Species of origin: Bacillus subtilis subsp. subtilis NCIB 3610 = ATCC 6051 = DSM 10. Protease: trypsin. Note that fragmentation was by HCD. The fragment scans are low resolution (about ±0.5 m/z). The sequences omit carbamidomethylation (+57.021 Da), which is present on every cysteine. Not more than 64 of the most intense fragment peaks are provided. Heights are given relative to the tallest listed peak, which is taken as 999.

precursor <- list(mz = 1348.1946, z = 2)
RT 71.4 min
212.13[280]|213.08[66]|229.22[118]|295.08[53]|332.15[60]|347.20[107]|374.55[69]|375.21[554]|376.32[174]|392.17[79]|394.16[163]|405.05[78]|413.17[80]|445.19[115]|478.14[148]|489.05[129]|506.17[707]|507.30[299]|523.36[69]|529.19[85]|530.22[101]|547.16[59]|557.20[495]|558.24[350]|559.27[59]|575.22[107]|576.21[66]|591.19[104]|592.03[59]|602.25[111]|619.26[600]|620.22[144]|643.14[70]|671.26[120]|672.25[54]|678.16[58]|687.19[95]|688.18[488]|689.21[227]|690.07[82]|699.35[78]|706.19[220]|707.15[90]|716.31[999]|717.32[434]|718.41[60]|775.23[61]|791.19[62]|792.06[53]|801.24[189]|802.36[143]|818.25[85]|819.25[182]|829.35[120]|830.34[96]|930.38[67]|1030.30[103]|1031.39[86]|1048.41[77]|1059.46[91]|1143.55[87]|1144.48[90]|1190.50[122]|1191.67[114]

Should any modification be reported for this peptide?
None to report.

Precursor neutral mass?
2694.375 Da, where the mass equals 2 times (m/z − 1.00728).

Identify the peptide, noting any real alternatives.
- SLPNYMIPAYIIEMETLPLTSNGK	near certain

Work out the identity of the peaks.
405.05 [y4]; 506.17 [y5 +T]; 619.26 [y6 +L]; 716.31 [y7 +P]; 829.35 [y8 +L]; 930.38 [y9 +T]; 1059.46 [y10 +E]; 1190.50 [y11 +M]; 575.22 [b5]; 706.19 [b6 +M]; 819.25 [b7 +I]; 489.05 [y5-NH3]; 602.25 [y6-NH3]; 699.35 [y7-NH3]; 394.16 [b4-H2O]; 557.20 [b5-H2O]; 688.18 [b6-H2O]; 801.24 [b7-H2O]; 547.16 [a5]; 678.16 [a6]; 791.19 [a7]; 507.30 [y5 13C]; 620.22 [y6 13C]; 707.15 [b6 13C]; 717.32 [y7 13C]; 1191.67 [y11 13C]

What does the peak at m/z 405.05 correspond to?
That's y4 at m/z 405.05, in other words the last 4 residues (SNGK), charge 1+.